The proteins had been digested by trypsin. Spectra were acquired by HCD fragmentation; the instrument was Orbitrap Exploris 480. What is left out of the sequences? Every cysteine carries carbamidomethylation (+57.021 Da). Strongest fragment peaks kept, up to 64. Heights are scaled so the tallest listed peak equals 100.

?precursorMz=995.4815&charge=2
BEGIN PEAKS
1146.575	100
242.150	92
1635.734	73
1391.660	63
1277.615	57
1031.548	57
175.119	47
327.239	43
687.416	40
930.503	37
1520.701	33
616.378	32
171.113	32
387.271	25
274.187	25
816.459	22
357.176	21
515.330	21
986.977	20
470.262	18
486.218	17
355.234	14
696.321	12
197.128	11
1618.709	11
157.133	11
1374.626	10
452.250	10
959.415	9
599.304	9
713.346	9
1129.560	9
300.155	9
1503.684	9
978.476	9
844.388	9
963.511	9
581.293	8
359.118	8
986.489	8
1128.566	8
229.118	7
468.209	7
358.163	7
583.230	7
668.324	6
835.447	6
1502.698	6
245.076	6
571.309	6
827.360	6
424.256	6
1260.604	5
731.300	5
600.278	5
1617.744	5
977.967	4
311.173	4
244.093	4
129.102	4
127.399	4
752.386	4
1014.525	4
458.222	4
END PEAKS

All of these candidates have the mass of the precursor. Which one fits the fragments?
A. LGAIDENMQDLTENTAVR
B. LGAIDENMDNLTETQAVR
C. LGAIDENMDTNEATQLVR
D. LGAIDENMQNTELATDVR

C, which is LGAIDENMDTNEATQLVR. b and y ions matched: 15 for A, 17 for B, 22 for C and 15 for D.

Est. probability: 0.99
Ion assignments: 175.12 -> y1, 274.19 -> y2, 387.27 -> y3, 515.33 -> y4, 616.38 -> y5, 687.42 -> y6, 816.46 -> y7, 930.50 -> y8, 1031.55 -> y9, 1146.58 -> y10, 1277.62 -> y11, 1391.66 -> y12, 1520.70 -> y13, 1635.73 -> y14, 171.11 -> b2, 242.15 -> b3, 355.23 -> b4, 470.26 -> b5, 599.30 -> b6, 713.35 -> b7, 844.39 -> b8, 959.42 -> b9, 1014.53 -> y9-17, 1128.57 -> y10-18, 1374.63 -> y12-17, 1502.70 -> y13-18, 1503.68 -> y13-17, 1618.71 -> y14-17, 452.25 -> b5-18, 581.29 -> b6-18, 827.36 -> b8-17, 327.24 -> a4, 571.31 -> a6, 986.98 -> prec-17(2+), 229.12 -> ID internal, 244.09 -> EN internal, 245.08 -> DE internal, 300.16 -> AID internal, 357.18 -> GAID internal, 358.16 -> IDE internal, 359.12 -> DEN internal, 1129.56 -> y10-18 M+1